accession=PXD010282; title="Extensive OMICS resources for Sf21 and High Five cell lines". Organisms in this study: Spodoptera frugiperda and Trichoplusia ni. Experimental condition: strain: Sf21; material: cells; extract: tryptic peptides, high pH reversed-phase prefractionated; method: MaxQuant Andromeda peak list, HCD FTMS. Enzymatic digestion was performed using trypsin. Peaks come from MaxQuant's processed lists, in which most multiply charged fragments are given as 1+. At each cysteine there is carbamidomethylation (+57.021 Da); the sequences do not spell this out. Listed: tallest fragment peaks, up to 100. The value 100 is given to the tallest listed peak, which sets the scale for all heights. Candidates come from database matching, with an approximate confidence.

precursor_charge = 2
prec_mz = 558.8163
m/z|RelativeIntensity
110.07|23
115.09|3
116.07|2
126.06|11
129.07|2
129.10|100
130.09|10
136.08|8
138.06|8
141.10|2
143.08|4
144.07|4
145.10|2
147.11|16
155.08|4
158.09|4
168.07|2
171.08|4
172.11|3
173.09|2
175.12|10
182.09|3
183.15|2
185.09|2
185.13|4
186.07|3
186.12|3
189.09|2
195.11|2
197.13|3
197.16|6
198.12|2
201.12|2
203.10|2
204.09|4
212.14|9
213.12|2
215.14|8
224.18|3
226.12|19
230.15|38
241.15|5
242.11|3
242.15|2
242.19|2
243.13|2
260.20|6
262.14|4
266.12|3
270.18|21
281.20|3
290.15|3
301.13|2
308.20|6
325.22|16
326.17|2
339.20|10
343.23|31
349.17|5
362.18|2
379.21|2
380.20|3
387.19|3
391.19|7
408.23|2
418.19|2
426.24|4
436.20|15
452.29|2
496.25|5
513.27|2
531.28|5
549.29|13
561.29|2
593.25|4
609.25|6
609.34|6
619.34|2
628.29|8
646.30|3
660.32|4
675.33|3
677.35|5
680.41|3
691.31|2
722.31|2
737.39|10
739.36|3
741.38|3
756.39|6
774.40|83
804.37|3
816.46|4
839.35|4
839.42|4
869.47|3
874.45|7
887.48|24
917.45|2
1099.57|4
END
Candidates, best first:
* TKLPQLSSDK (99%)
PTMs: none; Bonds covered: 8 of 9; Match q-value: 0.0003; Protein match: Dolichyl-diphosphooligosaccharide--protein glycosyltransferase subunit STT3A (LOC118262609, A0A2H1VSY6); Position in protein: 9-18; Stretches of unproven order: T1-K2
Explained peaks: {"y1-H2O": 129.10, "y1-NH3": 130.09, "y1": 147.11, "b2-H2O": 212.14, "b2-NH3": 213.12, "b2": 230.15, "y2": 262.14, "b3-H2O": 325.22, "internal LPQ": 339.20, "b3": 343.23, "y3": 349.17, "y4-H2O": 418.19, "internal PQLS": 426.24, "y4": 436.20, "internal LPQL": 452.29, "y5-H2O": 531.28, "y5": 549.29, "internal PQLSSD": 628.29, "y6-NH3": 660.32, "y6": 677.35, "y7-H2O": 756.39, "y7": 774.40, "y8-H2O": 869.47, "y8": 887.48}